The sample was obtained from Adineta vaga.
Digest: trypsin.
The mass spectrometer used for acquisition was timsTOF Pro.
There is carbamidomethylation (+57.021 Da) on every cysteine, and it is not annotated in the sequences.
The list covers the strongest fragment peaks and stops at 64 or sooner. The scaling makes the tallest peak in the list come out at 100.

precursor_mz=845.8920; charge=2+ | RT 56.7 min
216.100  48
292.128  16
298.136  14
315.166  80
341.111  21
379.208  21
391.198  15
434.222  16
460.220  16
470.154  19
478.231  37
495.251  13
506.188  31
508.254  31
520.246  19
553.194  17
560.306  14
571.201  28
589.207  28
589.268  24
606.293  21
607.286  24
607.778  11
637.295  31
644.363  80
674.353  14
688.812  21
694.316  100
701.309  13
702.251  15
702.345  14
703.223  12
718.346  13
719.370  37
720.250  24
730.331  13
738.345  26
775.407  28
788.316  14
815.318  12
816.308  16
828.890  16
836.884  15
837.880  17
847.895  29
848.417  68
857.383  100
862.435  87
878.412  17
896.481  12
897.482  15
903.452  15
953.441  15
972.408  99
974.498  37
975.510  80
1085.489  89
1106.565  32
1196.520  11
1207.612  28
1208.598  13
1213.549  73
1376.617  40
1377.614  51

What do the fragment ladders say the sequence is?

Precursor m/z 845.8920 at 2+ works out to 1689.769 Da neutral mass.

y ions: C-terminus first, starting mass water plus a proton (19.018):
y? 379.208: +360.190 = a gap of unknown composition
y? 508.254: +129.046 = E
y? 637.295: +129.041 = E
y? 694.316: +57.021 = G
y? 857.383: +163.067 = Y
y? 972.408: +115.025 = D
y? 1085.489: +113.081 = L/I
y? 1213.549: +128.060 = Q
y? 1376.617: +163.068 = Y
MH+ exceeds the last y ion by 314.16, corresponding to a gap that could be K + W

b series, read from the N-terminus, beginning at a proton (1.007):
b2 216.100: +215.093 = a gap that could be N + T, or Q + S
b3 315.166: +99.066 = V
b4 478.231: +163.065 = Y
b5 606.293: +128.062 = Q
b6 719.370: +113.077 = L/I

These singly charged ions give only part of the sequence: <215.093>VYQLDYGEE<360.190>. Any L could be I.

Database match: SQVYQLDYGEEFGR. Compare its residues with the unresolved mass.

215.093 Da is SQ, whose residues add up to 215.091.
360.190 Da is FGR, whose residues add up to 360.191.
Its calculated mass is 1689.763 Da, and the precursor gives 1689.769.

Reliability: 99%
Peaks accounted for: 379.208 -> y3 | 508.254 -> y4 | 637.295 -> y5 | 694.316 -> y6 | 857.383 -> y7 | 972.408 -> y8 | 1085.489 -> y9 | 1213.549 -> y10 | 607.286 -> y10++ | 1376.617 -> y11 | 688.812 -> y11++ | 738.345 -> y12++ | 216.100 -> b2 | 315.166 -> b3 | 478.231 -> b4 | 606.293 -> b5 | 719.370 -> b6 | 1196.520 -> y10-NH3 | 298.136 -> b3-NH3 | 460.220 -> b4-H2O | 589.268 -> b5-NH3 | 702.345 -> b6-NH3 | 836.884 -> precursor-H2O++ | 292.128 -> YQ internal | 391.198 -> QVY internal | 1377.614 -> y11 M+1